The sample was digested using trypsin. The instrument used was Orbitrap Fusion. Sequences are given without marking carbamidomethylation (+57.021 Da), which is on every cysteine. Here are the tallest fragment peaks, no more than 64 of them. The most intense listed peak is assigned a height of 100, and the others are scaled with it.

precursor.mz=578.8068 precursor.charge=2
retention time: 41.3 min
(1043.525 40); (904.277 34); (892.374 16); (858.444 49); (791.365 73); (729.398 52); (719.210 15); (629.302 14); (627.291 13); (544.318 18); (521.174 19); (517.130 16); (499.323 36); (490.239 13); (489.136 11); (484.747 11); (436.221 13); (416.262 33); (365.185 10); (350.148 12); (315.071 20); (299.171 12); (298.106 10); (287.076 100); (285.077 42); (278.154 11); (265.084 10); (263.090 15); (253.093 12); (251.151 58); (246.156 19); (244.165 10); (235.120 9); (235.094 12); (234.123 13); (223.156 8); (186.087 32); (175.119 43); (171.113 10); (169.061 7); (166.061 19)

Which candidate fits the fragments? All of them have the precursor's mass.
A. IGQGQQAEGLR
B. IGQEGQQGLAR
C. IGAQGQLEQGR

Answer: B, IGQEGQQGLAR. Series b and y, matched ions: 5 for A, 9 for B and 3 for C.

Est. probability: 99%
Peaks accounted for: 729.40 y7, 858.44 y8, 175.12 y1, 1043.53 y10, 416.26 y4, 246.16 y2, 544.32 y5, 299.17 b3, 484.75 y9-H2O^2+, 171.11 b2